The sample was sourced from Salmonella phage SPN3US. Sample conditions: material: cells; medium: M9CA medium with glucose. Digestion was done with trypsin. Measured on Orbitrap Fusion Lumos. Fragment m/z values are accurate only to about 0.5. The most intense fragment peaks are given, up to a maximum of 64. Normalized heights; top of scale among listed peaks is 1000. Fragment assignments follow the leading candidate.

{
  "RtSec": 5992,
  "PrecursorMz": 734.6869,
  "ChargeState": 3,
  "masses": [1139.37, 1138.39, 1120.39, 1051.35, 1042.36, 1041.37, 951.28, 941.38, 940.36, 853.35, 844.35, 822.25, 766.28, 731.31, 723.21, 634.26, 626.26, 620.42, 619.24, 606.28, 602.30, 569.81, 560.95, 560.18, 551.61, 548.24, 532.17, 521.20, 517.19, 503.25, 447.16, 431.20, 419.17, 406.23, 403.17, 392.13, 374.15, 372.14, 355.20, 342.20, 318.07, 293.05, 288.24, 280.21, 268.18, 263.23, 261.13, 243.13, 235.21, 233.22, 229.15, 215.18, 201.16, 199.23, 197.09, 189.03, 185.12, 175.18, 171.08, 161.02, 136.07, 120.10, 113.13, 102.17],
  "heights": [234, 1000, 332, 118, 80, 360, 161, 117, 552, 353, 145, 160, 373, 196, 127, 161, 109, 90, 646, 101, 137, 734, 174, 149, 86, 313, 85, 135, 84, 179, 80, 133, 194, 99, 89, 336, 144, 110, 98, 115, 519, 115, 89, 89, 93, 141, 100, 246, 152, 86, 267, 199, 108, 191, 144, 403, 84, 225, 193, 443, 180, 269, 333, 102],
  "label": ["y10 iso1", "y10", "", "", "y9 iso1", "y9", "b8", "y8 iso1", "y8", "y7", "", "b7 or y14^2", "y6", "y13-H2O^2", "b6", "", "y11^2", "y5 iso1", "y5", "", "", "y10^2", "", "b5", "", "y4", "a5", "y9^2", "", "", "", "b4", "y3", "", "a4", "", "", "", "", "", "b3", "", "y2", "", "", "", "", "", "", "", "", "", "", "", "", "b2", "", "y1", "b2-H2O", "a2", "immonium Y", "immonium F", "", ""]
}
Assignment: GMEIEYVELPTSSFAEMIR
How sure: 99%
Theoretical neutral mass: 2201.0384 Da
Precursor mass error: +0.2 ppm
Cleavages seen: 16 of 18
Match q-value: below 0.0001
Protein match: Uncharacterized protein (SPN3US_0135, G5DEM8)
Location: 85-103
Organism: Salmonella phage
Measured neutral mass: 2201.039 Da
Residues whose order the peaks leave open: G1-M2, V7-E8